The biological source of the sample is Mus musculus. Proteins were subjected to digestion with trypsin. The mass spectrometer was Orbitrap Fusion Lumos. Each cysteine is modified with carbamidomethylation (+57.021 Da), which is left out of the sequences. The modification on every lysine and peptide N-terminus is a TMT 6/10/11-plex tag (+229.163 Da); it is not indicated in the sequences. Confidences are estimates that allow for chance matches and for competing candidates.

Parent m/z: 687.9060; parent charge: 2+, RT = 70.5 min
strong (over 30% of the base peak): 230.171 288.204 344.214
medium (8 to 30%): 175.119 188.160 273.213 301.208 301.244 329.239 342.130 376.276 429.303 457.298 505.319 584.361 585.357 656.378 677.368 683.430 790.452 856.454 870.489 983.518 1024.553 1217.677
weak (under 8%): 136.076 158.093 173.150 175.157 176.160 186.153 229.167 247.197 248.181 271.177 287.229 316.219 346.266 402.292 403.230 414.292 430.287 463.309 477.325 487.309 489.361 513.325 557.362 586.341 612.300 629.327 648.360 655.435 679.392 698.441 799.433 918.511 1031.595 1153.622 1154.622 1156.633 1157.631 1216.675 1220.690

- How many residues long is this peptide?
  Peptide length = 8 residues.

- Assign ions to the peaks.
  230.171 → tag ion
316.219 → a1
344.214 → b1
376.276 → y1
429.303 → a2
457.298 → b2
487.309 → y2-H2O
505.319 → y2
557.362 → a3
585.357 → b3
677.368 → y4
679.392 → parent-NH3++
698.441 → b4
790.452 → y5
870.489 → b6
918.511 → y6
1031.595 → y7

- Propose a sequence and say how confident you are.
  NIQLGDEK [99%]

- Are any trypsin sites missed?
  It has none.

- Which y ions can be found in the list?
  y1, y2, y4, y5, y6 and y7.

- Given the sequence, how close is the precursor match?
  Error +3.9 ppm vs. calculated m/z 687.9033.